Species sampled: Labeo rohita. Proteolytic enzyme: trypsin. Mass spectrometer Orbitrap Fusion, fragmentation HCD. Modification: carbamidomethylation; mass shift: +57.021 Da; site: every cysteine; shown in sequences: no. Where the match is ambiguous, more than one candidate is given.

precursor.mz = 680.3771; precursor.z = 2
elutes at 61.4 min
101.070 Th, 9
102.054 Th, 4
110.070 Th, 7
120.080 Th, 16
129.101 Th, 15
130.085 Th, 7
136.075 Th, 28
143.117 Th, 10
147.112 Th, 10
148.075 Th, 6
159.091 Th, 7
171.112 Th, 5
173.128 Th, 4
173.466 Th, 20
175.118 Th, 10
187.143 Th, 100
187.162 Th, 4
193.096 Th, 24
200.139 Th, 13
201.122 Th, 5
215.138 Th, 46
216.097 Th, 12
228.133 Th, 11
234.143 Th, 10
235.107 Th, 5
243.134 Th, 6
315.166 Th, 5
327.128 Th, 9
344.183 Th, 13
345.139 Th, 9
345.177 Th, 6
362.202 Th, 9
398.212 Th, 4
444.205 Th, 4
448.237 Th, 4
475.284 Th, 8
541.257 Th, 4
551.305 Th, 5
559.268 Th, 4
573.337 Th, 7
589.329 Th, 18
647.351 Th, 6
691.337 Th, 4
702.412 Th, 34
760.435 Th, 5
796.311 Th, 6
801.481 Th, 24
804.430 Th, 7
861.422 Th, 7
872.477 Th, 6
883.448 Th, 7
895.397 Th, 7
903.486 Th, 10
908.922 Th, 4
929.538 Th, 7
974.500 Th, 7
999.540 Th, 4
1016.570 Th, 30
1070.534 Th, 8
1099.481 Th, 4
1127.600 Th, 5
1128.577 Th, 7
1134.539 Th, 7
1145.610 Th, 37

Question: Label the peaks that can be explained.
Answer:
y1 +K: 147.112
y2 +S: 234.143
y3 +Q: 362.202
y4 +L: 475.284
y5 +N: 589.329
y6 +L: 702.412
y7 +V: 801.481
y8 +Q: 929.538
y9 +S: 1016.570
y10 +E: 1145.610
b2 +TL: 215.138
b3 +E: 344.183
b5 +SQ: 559.268
y1-H2O: 129.101
y1-NH3: 130.085
y3-NH3: 345.177
y9-NH3: 999.540
y10-H2O: 1127.600
y10-NH3: 1128.577
b5-H2O: 541.257
a2: 187.143
internal QV-CO: 200.139
internal SQ: 216.097
internal QV: 228.133
internal LE: 243.134
internal SQV: 315.166
internal ESQ-H2O: 327.128
internal ESQ: 345.139
internal ESQV: 444.205
imm Q: 101.070
imm E: 102.054

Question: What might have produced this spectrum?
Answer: TLESQVLNLQSK
Match probability: 0.99
Other candidates: none found

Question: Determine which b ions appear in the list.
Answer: b2, b3 and b5.

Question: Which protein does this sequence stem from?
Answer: Protein POF1B (H4Q32_019116, A0ABQ8LN62), residues 328 to 339 (other genes whose proteins hold it: 2).

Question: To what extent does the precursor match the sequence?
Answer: Using the theoretical m/z of 680.3775, one obtains an error of -0.7 ppm.

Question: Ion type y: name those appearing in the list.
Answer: y1, y2, y3, y4, y5, y6, y7, y8, y9 and y10.